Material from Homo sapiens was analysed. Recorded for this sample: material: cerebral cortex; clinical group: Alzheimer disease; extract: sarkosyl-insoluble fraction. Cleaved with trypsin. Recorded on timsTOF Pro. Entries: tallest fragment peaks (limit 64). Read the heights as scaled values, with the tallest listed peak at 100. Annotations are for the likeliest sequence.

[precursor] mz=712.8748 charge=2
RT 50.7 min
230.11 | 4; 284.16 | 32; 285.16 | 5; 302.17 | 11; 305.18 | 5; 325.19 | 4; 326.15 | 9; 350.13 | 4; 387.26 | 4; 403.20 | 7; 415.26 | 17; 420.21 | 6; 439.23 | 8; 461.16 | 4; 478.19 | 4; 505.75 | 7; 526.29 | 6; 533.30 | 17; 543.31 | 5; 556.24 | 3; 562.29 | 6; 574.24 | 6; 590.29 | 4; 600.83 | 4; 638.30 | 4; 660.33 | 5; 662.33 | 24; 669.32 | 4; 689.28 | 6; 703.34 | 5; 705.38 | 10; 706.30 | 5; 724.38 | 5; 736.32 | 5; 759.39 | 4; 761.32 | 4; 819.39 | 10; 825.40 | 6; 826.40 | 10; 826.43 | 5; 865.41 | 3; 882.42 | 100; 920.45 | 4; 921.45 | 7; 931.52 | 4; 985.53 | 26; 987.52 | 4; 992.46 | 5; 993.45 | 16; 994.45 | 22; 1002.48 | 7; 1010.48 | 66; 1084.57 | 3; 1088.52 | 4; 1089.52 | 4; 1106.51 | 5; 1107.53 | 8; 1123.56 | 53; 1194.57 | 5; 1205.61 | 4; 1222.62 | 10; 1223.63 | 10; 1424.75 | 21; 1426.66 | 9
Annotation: y8 at 882.42, y9 at 1010.48, y10 at 1123.56, b3-H2O at 284.16, y6 at 662.33, y5 at 533.30, b4 at 415.26, y9-NH3 at 993.45, b3 at 302.17, y11 iso1 at 1223.63, y11 at 1222.62, y9²⁺ at 505.75, y4 at 420.21, y10²⁺ at 562.29, y7 at 825.40, b5-NH3 at 526.29, b5 at 543.31, y3 at 305.18, y9-H2O at 992.46, y11-NH3 at 1205.61, a4 at 387.26, b9-H2O at 987.52, int(QGYE) at 478.19
Peptide call: TTVLQGYEIDASK (99%)
Modified residues: none; Formula: C62H101N15O23; Calculated monoisotopic mass: 1423.7195 Da; Protein: Teneurin-4 (TENM4, Q6N022); Position in protein: 1155-1167; Taxon: Homo sapiens; Observed mass: 1423.735 Da; Order not shown by the fragments: A11-K13